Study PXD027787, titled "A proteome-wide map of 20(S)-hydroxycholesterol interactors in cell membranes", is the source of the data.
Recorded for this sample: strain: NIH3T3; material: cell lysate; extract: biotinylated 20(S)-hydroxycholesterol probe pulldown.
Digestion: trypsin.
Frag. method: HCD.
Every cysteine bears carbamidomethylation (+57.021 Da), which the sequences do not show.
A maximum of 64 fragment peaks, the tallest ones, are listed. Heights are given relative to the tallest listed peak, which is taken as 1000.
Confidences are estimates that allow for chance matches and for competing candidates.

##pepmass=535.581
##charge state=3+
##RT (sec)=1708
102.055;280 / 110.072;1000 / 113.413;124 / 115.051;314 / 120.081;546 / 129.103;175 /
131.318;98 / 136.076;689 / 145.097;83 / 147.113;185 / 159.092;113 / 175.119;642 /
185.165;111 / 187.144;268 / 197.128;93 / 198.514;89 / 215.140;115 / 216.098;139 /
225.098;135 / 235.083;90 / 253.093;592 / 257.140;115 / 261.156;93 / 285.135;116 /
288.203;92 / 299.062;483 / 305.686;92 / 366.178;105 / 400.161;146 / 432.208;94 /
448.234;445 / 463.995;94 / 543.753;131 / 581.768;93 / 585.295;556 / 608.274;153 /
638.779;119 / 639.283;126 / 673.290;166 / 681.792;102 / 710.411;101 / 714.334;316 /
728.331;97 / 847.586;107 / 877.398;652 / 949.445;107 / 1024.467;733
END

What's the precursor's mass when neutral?
Neutral mass = 3 × (m/z − 1.00728) = 1603.721 Da.

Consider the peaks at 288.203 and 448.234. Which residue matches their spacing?
Observed difference: 160.031. Matching residue: cysteine (C) with carbamidomethylation. Residue mass: 160.031.

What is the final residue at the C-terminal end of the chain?
Residue: arginine (R).

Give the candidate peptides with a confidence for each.
[Carbamyl]-ATLDHFYEHCIR
Estimated probability: 90%

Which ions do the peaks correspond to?
immonium E 102.055
immonium H 110.072
b1 115.051
immonium F 120.081
immonium Y 136.076
y1 175.119
int TL-CO 187.144
int TL-H2O 197.128
int TL 215.140
b2 216.098
int DH-CO 225.098
int DH 253.093
int HF-CO 257.140
int HF 285.135
y2 288.203
int LDH 366.178
int DHF 400.161
y3 448.234
y4 585.295
y9 2+ 638.779
y9 2+ isotope 639.283
y5 714.334
b6 728.331
y6 877.398
y7 1024.467

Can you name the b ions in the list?
b1, b2 and b6.

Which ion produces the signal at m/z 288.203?
m/z 288.203 represents y2, namely the last 2 residues (IR), charge 1+.

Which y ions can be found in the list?
y1, y2, y3, y4, y5, y6, y7 and y9.

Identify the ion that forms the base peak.
The signal at m/z 110.072 corresponds to immonium H, namely the immonium ion of histidine.